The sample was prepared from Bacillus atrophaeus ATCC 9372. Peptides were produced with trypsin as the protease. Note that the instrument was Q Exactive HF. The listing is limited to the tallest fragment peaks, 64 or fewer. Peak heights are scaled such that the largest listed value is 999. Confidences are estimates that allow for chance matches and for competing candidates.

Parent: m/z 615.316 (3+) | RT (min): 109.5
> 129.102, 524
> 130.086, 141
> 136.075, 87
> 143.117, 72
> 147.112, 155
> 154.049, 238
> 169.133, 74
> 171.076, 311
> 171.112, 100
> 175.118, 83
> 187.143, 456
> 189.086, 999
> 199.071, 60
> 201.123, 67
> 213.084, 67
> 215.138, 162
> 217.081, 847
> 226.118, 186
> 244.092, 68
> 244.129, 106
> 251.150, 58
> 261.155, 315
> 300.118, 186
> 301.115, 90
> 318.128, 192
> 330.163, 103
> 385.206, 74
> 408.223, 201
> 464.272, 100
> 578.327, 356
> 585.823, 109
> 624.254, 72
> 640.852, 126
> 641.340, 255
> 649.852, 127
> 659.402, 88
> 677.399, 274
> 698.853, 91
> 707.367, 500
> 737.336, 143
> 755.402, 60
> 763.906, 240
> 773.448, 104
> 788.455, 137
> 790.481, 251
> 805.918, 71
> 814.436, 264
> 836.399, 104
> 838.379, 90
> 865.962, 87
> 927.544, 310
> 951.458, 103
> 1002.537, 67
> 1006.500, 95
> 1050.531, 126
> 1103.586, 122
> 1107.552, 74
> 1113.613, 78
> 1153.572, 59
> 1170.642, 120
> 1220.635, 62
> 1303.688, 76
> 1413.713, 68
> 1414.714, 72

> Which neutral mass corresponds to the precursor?
That works out to 1842.926 Da: (m/z − 1.00728) × 3.

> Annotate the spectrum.
147.11 y1 +K | 261.16 y2 +N | 408.22 y3 +F | 578.33 y5 +GL | 677.40 y6 +V | 790.48 y7 +L | 927.54 y8 +H | 464.27 y8++ | 1113.61 y9 +W | 1170.64 y10 +G | 585.82 y10++ | 649.85 y11++ +Q | 1413.71 y12 +D | 707.37 y12++ | 763.91 y13++ +L | 814.44 y14++ +T | 217.08 b2 +SE | 318.13 b3 +T | 129.10 y1-H2O | 130.09 y1-NH3 | 244.13 y2-NH3 | 773.45 y7-NH3 | 641.34 y11-NH3++ | 698.85 y12-NH3++ | 805.92 y14-NH3++ | 199.07 b2-H2O | 300.12 b3-H2O | 189.09 a2 | 143.12 internal GL-CO | 171.11 internal GL | 187.14 internal TL-CO | 215.14 internal TL | 244.09 internal DQ | 251.15 internal HL | 301.12 internal DQG | 330.16 internal TLD | 1414.71 y12 isotope

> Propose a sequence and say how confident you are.
SETLDQGWHLVGLFNK [0.99]

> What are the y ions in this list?
y1, y2, y3, y5, y6, y7, y8, y9, y10, y11, y12, y13 and y14.